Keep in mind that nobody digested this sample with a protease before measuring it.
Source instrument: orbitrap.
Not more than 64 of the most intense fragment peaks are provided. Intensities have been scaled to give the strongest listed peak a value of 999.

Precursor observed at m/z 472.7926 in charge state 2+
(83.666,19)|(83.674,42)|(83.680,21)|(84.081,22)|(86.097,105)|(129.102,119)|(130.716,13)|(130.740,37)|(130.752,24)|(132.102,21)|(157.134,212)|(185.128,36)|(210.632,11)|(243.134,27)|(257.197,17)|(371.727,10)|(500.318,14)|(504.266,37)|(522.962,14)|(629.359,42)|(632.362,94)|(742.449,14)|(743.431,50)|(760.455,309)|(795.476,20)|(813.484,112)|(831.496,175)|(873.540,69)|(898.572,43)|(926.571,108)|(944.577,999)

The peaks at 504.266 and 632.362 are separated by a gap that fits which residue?
The gap is 128.096, which matches lysine (K), residue mass 128.095.

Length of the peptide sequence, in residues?
The peptide has 8 residues.

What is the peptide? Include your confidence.
* AIKKKDEL (90%)
* LAKKEKDI (5%)

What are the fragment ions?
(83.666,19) unknown|(83.674,42) unknown|(83.680,21) unknown|(84.081,22) imm(K-NH3)|(86.097,105) imm(L/I)|(129.102,119) unknown|(130.716,13) unknown|(130.740,37) unknown|(130.752,24) unknown|(132.102,21) y1|(157.134,212) a2|(185.128,36) b2|(210.632,11) unknown|(243.134,27) y2-H2O|(257.197,17) unknown|(371.727,10) y6-H2O++|(500.318,14) internal KKKD|(504.266,37) y4|(522.962,14) unknown|(629.359,42) unknown|(632.362,94) y5|(742.449,14) y6-H2O|(743.431,50) y6-NH3|(760.455,309) y6|(795.476,20) b7-H2O|(813.484,112) b7|(831.496,175) unknown|(873.540,69) y7|(898.572,43) unknown|(926.571,108) unknown|(944.577,999) prec

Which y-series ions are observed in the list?
y1, y4, y5, y6 and y7.

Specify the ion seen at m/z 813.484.
The identity of the m/z 813.484 peak is b7: the first 7 residues (AIKKKDE), charge 1+.

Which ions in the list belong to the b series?
b2 and b7.

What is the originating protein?
Small ribosomal subunit protein uS7 (RPS5, P46782), residues 189 to 196.